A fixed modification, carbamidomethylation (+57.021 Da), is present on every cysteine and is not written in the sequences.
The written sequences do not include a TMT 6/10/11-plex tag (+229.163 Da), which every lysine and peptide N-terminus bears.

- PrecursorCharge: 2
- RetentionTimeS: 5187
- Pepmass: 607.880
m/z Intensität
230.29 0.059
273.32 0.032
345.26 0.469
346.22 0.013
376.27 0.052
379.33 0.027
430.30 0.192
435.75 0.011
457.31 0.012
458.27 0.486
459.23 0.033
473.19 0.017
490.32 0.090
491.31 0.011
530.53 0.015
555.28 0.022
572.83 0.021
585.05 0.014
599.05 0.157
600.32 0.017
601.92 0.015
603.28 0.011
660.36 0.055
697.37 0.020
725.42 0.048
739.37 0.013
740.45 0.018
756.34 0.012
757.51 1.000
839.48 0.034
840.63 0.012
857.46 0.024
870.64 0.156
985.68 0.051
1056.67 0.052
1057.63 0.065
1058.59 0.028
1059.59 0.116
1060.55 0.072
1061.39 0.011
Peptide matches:
  DIPGINK (0.99)
Elemental formula: C49[13C]8H97N11[15N]2O15 | Calculated mass: 1213.7436 Da | Matched intensity: 80% | Cleavages seen: 5 of 6 | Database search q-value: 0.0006 | From protein: Xanthine dehydrogenase (PAPYR_7178, A0ABQ8UI25) | Residues: 591-597 | Stretches of unproven order: G4-I5
Fragment ions: 345.26 b1 | 376.27 y1 | 379.33 y5++ | 430.30 a2 | 458.27 b2 | 459.23 b2 isotope | 490.32 y2 | 491.31 y2 isotope | 555.28 b3 | 599.05 prec-H2O++ | 660.36 y4 | 725.42 b5 | 757.51 y5 | 839.48 b6 | 840.63 b6 isotope | 870.64 y6

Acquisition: The sample material stems from Paratrimastix pyriformis. Conditions of this sample: material: cells; tmt channels: differential centrifugation subcellular fractions (LOPIT). Protein cleavage by trypsin. Acquisition details: instrument Orbitrap Fusion, fragmentation CID. Expect fragment mass errors of up to 0.5 m/z.